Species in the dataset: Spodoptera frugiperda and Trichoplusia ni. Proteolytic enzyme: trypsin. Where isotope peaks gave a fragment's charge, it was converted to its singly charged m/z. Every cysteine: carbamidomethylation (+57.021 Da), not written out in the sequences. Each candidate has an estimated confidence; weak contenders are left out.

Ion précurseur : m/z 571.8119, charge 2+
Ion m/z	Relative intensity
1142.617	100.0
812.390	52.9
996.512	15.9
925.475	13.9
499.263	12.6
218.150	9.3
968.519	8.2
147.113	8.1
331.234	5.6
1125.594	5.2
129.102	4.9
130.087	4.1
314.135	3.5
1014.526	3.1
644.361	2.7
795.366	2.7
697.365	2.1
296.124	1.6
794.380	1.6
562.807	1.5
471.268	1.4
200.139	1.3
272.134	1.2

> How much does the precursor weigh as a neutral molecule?
From (m/z − 1.00728) × 2 we get 1141.609 Da.

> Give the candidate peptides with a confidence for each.
RDVGAPTDLAK
Probability: 99%

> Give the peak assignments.
129.102 [y1-H2O], 130.087 [y1-NH3], 147.113 [y1], 200.139 [y2-H2O], 218.150 [y2], 272.134 [b2], 296.124 [int PTD-H2O], 314.135 [int PTD], 331.234 [y3], 471.268 [a5], 499.263 [b5], 562.807 [p-H2O++], 644.361 [y6], 697.365 [b7], 794.380 [b8-H2O], 795.366 [b8-NH3], 812.390 [b8], 925.475 [b9], 968.519 [a10], 996.512 [b10], 1142.617 [p]